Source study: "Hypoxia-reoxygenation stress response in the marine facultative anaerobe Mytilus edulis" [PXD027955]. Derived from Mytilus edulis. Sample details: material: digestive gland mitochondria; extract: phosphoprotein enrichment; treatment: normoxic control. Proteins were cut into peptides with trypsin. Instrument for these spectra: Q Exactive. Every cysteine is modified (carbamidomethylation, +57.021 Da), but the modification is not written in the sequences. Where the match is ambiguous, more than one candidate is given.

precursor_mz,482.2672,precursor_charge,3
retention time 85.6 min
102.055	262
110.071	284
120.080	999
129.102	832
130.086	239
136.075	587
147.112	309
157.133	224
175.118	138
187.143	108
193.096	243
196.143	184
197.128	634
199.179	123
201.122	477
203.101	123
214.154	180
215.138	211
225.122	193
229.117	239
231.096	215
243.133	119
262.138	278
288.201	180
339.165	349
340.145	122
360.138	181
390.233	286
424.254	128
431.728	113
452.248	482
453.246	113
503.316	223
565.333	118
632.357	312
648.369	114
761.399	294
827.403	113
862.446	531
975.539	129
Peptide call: QLDLLTEEIKDK (0.99)
Precursor error: -1.6 ppm | Share of listed intensity explained: 49% | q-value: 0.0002 | Protein's organism: Mytilus edulis | Order not shown by the fragments: Q1-L4
Fragment assignments:
  147.112 y1 +K
  262.138 y2 +D
  390.233 y3 +K
  503.316 y4 +I
  632.357 y5 +E
  761.399 y6 +E
  862.446 y7 +T
  431.728 y7(2+)
  975.539 y8 +L
  129.102 y1-H2O
  130.086 y1-NH3
  225.122 b2-NH3
  339.165 b3-H2O
  340.145 b3-NH3
  452.248 b4-H2O
  565.333 b5-H2O
  214.154 a2
  360.138 int TEE
  102.055 immonium E